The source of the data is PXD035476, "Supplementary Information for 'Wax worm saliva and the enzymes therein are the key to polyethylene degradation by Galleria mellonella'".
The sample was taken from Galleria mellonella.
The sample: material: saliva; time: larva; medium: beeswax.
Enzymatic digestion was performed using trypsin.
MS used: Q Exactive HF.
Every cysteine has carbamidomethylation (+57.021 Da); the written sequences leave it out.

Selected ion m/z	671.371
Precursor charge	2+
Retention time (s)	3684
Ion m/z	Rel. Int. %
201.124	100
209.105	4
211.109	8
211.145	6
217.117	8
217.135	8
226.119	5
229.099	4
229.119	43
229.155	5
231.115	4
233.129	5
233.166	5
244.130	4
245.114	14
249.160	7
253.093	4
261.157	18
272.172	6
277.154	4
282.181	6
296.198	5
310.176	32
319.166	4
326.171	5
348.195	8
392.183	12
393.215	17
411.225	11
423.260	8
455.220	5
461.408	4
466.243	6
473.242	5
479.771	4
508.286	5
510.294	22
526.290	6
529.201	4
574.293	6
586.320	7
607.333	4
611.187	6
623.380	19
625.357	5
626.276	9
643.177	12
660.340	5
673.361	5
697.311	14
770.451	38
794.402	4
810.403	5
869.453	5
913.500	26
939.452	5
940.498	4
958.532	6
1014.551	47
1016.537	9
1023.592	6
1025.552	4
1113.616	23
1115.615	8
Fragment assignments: 310.18 [y2], 423.26 [y3], 510.29 [y4], 623.38 [y5], 770.45 [y6], 913.50 [y7], 1014.55 [y8], 1113.62 [y9], 229.12 [b2], 211.11 [b2-H2O], 411.23 [b4-H2O], 201.12 [a2], 217.12 [int(TE[Methyl]-CO)], 245.11 [int(TE[Methyl])], 249.16 [int(LY-CO)], 277.15 [int(LY)], 348.20 [int(FLS)], 392.18 [int(TE[Methyl]F)]
Proposed sequence: EVVTE[Methyl]FLSLYK
Certainty: 90%
Could also be: nothing close
Modifications: methylation on E5
Formula: C64H100N12O19
Monoisotopic mass: 1340.7228 Da
Matched intensity: 60%
Bond coverage: 8 of 10
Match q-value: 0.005
Neutral mass: 1340.727 Da
Residues the ladder does not order: E1-V2, Y10-K11